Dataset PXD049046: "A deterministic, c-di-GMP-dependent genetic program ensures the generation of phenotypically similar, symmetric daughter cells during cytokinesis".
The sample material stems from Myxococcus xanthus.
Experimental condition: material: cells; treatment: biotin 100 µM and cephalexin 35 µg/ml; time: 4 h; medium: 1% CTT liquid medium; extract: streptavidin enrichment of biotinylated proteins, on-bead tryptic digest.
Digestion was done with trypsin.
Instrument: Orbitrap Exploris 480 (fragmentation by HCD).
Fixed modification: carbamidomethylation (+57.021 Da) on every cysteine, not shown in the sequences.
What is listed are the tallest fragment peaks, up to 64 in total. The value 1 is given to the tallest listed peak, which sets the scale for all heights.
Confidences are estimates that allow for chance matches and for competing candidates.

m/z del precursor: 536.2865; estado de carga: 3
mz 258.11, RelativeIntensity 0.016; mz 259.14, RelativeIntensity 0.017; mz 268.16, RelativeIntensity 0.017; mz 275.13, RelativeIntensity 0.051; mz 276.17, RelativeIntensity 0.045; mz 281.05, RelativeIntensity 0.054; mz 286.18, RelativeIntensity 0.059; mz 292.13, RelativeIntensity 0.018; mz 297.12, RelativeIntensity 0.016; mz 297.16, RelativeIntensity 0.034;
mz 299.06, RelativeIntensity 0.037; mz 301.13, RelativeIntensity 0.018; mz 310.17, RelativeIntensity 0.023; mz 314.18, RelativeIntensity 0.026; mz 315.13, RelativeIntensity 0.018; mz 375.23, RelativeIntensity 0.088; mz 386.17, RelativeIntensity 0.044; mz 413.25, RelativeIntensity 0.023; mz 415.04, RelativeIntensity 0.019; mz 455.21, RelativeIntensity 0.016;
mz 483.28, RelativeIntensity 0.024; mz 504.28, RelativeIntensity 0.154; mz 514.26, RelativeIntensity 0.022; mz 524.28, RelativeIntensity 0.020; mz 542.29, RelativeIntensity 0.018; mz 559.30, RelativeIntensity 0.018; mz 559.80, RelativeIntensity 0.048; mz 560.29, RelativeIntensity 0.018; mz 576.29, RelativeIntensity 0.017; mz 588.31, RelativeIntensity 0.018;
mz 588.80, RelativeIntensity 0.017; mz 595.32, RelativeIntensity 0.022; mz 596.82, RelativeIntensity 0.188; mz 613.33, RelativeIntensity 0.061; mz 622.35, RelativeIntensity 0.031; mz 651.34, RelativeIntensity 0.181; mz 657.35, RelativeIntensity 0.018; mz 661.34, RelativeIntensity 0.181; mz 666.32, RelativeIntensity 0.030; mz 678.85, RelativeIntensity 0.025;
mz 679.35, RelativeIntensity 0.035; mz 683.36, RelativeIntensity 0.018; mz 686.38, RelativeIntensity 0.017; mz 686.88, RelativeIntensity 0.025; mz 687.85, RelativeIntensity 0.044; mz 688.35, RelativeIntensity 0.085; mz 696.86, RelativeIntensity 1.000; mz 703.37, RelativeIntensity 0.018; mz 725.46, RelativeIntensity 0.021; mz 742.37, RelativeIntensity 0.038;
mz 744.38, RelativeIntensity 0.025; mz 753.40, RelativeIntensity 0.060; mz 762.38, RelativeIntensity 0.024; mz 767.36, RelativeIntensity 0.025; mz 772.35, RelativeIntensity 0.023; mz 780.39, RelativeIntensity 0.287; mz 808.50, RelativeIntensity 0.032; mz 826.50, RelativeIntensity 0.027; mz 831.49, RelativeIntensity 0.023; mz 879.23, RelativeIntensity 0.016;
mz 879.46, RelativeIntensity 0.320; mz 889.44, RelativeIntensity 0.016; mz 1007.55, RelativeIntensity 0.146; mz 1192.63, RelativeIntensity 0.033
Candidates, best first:
* TLAEGQKVEFEVTR - almost certain
PTMs: none | Precursor error: +0.9 ppm | Matched intensity: 76% | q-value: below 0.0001 | Protein: Cold-shock protein (cspE, Q9ZFK5) | Species: Myxococcus xanthus | Residues the ladder does not order: G5-Q6, T13-R14
Fragment assignments:
* 258.11 = int. AEG
* 259.14 = y_2-NH3
* 268.16 = b_3-H2O
* 276.17 = y_2
* 286.18 = b_3
* 297.12 = int. EGQ-H2O
* 314.18 = int. GQK
* 315.13 = int. EGQ
* 375.23 = y_3
* 386.17 = int. AEGQ
* 413.25 = int. GQKV
* 504.28 = y_4
* 559.30 = y_9-H2O++
* 559.80 = y_9-NH3++
* 596.82 = y_10++
* 651.34 = y_5
* 661.34 = y_11++
* 687.85 = y_12-H2O++
* 688.35 = y_12-NH3++
* 696.86 = y_12++
* 753.40 = y_13++
* 762.38 = y_6-H2O
* 780.39 = y_6
* 879.46 = y_7
* 1007.55 = y_8
* 1192.63 = y_10